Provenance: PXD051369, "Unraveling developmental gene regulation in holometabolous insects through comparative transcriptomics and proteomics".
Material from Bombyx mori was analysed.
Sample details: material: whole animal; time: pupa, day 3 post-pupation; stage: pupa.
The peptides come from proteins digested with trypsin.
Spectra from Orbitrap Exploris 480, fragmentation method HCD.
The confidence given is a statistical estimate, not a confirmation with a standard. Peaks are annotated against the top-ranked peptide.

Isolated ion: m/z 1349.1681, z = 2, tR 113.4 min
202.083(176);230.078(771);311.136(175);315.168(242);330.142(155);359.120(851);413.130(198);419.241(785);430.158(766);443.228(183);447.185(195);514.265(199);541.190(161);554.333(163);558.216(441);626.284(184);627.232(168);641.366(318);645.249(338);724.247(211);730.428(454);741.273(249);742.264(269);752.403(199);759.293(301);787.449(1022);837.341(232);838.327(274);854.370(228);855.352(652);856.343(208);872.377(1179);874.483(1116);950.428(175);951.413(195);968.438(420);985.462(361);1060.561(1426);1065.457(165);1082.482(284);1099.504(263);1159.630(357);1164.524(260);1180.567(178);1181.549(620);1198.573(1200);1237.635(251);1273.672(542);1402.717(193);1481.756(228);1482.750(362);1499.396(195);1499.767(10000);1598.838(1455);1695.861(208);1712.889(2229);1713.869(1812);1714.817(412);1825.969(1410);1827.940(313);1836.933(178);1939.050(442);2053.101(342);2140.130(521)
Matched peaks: 419.241 is y3 | 730.428 is y6 | 787.449 is y7 | 874.483 is y8 | 1060.561 is y9 | 1159.630 is y10 | 1273.672 is y11 | 1402.717 is y12 | 1499.767 is y13 | 1598.838 is y14 | 1712.889 is y15 | 1825.969 is y16 | 1939.050 is y17 | 2053.101 is y18 | 2140.130 is y19 | 230.078 is b2 | 359.120 is b3 | 430.158 is b4 | 558.216 is b5 | 645.249 is b6 | 759.293 is b7 | 872.377 is b8 | 985.462 is b9 | 1099.504 is b10 | 1198.573 is b11 | 1481.756 is y13-H2O | 1482.750 is y13-NH3 | 1695.861 is y15-NH3 | 413.130 is b4-NH3 | 541.190 is b5-NH3 | 742.264 is b7-NH3 | 854.370 is b8-H2O | 855.352 is b8-NH3 | 968.438 is b9-NH3 | 1082.482 is b10-NH3 | 1180.567 is b11-H2O | 1181.549 is b11-NH3 | 202.083 is a2 | 315.168 is internal SNL | 330.142 is internal QSN | 443.228 is internal QSNL
Peptide matches:
1. NDEAQSNLLNVPENVWSGPTIRPF	confident, 99%
Calculated monoisotopic mass: 2696.3194 Da
Matched intensity: 83%
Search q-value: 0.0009
Termini: one end was not made by the enzyme
Residues the ladder does not order: N1-D2, P19-I21, R22-F24